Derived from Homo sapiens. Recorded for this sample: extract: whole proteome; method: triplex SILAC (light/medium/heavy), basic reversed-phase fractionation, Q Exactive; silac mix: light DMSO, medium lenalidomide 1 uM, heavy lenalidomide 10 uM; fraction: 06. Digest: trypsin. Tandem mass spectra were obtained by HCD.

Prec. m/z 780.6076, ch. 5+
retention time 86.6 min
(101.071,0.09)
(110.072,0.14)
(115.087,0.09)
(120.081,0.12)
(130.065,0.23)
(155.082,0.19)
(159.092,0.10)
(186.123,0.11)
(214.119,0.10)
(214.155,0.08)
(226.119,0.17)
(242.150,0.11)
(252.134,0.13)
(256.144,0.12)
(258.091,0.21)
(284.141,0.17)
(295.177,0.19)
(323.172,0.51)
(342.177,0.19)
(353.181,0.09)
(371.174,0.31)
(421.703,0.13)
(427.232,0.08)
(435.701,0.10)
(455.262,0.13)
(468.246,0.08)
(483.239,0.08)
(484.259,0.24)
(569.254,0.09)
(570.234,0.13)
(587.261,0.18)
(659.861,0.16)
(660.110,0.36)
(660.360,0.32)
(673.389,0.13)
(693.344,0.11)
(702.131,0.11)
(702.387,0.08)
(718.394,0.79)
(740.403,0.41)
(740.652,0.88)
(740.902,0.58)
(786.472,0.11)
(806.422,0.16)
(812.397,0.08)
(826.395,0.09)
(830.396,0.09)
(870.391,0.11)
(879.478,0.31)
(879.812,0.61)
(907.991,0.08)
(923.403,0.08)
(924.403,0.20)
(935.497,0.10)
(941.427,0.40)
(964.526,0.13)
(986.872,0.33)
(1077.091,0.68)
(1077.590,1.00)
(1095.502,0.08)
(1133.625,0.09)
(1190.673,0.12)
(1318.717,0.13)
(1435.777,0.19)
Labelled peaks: {"a1+": 101.071, "H immonium": 110.072, "W immonium": 159.092, "a2+": 214.155, "int. APG": 226.119, "b2+": 242.150, "int. PGP": 252.134, "int. APGP": 323.172, "b3-NH3+": 353.181, "int. PC[+57.0215]L": 371.174, "b4+": 427.232, "int. PQLE": 468.246, "int. PC[+57.0215]LL": 484.259, "b5-H2O+": 569.254, "b5-NH3+": 570.234, "b5+": 587.261, "y12++": 718.394, "b7+": 870.391, "y22+++": 879.478, "y22+++ 13C": 879.812, "y15++": 907.991, "b8-H2O+": 923.403, "b8-NH3+": 924.403, "y24+++": 935.497, "b8+": 941.427, "y16++": 964.526, "y26+++": 986.872, "y18++": 1077.091, "y18++ 13C": 1077.590, "b10+": 1095.502, "y19++": 1133.625, "y22++": 1318.717, "y12+": 1435.777}
Sequence: QLQGC[+57.0215]PWAPGPAPC[+57.0215]LLPQLELHPGLLDKNC[+57.0215]HLLR
Probability correct: 90%
PTMs: carbamidomethylation on C5, carbamidomethylation on C14 and carbamidomethylation on C30
Chemical formula: C174H276N50O46S3
Theoretical neutral mass: 3897.9957 Da
Precursor error: +1.5 ppm
Protein match: E3 ubiquitin-protein ligase TRIM56 (TRIM56, Q9BRZ2)
Taxon: Homo sapiens
Precursor neutral mass: 3898.002 Da
Stretches of unproven order: Q1-L2, Q3-G4, P6-W7, P9-G10, P11-A12, P13-L15, P17-Q18, E20-H22, P23-R34